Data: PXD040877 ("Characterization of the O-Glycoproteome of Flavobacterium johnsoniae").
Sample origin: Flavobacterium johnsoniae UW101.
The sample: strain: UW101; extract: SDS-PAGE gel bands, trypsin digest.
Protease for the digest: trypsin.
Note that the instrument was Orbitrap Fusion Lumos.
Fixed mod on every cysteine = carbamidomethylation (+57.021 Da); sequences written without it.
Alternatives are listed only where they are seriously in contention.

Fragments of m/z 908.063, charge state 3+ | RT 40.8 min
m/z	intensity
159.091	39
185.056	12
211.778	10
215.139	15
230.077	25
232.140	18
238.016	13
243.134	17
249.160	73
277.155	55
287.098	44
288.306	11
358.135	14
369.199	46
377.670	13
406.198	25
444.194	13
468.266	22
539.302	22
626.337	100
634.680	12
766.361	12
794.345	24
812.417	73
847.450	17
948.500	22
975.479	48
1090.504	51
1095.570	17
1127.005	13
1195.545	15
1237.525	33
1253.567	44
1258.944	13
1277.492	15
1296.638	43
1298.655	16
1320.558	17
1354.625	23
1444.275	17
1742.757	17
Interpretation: DNGALDAHWGAEMTYDYWSAVHGR, probability 0.99
PTMs: none
Molecular formula: C120H164N34O38S
Calculated mass: 2721.1666 Da
Intensity explained: 57%
Species: Flavobacterium johnsoniae
Precursor neutral mass: 2721.167 Da
Residues whose order the peaks leave open: D1-N2, L5-H8, G10-E12, G23-R24
Ions assigned: 232.140: y2, 369.199: y3, 468.266: y4, 539.302: y5, 626.337: y6, 812.417: y7, 975.479: y8, 1090.504: y9, 1253.567: y10, 1354.625: y11, 1742.757: y15, 230.077: b2, 287.098: b3, 358.135: b4, 794.345: b8, 1237.525: b12, 159.091: imm(W)
Probable second peptide in the scan: YLEISNFTGNTVDLTK/2 at m/z 907.96, with 277.155: b2, 406.198: b3, 847.450: y8, 948.500: y9, 1095.570: y10, 1296.638: y12